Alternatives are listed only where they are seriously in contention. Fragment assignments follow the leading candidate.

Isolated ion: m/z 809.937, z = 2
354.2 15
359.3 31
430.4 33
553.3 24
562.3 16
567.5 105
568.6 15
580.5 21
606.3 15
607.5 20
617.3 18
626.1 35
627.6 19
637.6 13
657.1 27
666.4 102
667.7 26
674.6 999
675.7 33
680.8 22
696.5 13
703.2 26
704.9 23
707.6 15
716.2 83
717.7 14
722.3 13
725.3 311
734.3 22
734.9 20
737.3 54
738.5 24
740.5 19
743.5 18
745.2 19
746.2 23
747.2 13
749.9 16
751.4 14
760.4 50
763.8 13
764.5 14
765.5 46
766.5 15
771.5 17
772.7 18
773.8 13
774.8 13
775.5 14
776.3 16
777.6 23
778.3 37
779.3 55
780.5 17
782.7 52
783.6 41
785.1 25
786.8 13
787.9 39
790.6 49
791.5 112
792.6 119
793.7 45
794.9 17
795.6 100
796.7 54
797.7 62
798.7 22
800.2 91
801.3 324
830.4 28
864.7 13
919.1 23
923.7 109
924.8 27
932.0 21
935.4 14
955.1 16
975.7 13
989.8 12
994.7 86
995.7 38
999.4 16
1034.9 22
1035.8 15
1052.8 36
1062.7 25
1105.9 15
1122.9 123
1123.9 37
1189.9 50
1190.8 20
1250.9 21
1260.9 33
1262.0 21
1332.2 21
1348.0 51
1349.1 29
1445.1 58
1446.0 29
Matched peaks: {"359.3": "y3 +AIR", "430.4": "y4 +A", "567.5": "y5 +H", "795.6": "y7 +EV", "923.7": "y8 +Q", "994.7": "y9 +A", "1122.9": "y10 +Q", "1250.9": "y11 +Q", "626.1": "y11²⁺", "1348.0": "y12 +P", "674.6": "y12²⁺", "725.3": "y13²⁺ +T", "1052.8": "b10", "1189.9": "b11 +H", "1260.9": "b12 +A", "1445.1": "b14 +AI", "777.6": "y7-H2O", "716.2": "y13-H2O²⁺", "607.5": "b6-H2O", "1034.9": "b10-H2O", "801.3": "prec-H2O²⁺", "568.6": "y5+i", "924.8": "y8+i", "995.7": "y9+i", "1123.9": "y10+i", "1190.8": "b11+i", "1262.0": "b12+i", "1349.1": "y12+i", "1446.0": "b14+i"}
First choice: VATPQQAQEVHAAIR
ID confidence: confident
Theoretical neutral mass: 1617.8587 Da; Intensity explained: 59%; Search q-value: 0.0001

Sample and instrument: The sample was prepared from Selaginella moellendorffii. Conditions of this sample: run type: fraction series; material: green tissue; extract: native protein extract, size exclusion chromatography; fraction: SEC fraction 26. The peptides come from proteins digested with trypsin. Measured on Orbitrap Fusion Lumos. Low-resolution MS/MS; allow 0.5 m/z on fragment masses.